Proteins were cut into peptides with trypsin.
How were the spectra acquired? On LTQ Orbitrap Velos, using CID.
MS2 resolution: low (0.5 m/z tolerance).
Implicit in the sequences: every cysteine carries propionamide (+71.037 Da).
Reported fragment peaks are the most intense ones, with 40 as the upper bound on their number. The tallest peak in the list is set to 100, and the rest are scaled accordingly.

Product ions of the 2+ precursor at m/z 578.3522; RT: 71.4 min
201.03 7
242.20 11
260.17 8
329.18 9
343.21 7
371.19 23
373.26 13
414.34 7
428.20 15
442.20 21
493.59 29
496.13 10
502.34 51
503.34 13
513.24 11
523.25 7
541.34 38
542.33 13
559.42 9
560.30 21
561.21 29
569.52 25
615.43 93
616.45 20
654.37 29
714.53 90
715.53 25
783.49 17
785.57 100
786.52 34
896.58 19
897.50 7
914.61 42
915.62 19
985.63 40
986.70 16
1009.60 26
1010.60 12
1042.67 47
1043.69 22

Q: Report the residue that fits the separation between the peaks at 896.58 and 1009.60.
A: The gap is 113.02, which matches leucine or isoleucine (L/I), residue mass 113.08.

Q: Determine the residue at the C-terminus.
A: That is lysine (K).

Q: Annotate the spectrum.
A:
260.17 y2 +LK
373.26 y3 +L
502.34 y4 +E
615.43 y5 +L
714.53 y6 +V
785.57 y7 +A
914.61 y8 +E
985.63 y9 +A
493.59 y9^2+
1042.67 y10 +G
242.20 b3 +IGA
371.19 b4 +E
442.20 b5 +A
541.34 b6 +V
654.37 b7 +L
783.49 b8 +E
896.58 b9 +L
1009.60 b10 +L
523.25 b6-18
343.21 a4
414.34 a5
569.52 p-18^2+
503.34 y4 isotope
542.33 b6 isotope
616.45 y5 isotope
715.53 y6 isotope
786.52 y7 isotope
915.62 y8 isotope
986.70 y9 isotope
1010.60 b10 isotope
1043.69 y10 isotope

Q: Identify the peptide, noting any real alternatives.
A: {"IGAEAVLELLK": "confident, 99%"}

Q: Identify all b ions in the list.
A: b3, b4, b5, b6, b7, b8, b9 and b10.

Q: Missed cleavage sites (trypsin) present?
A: No site was missed.

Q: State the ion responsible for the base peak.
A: m/z 785.57 corresponds to y7, i.e. the last 7 residues (AVLELLK), charge 1+.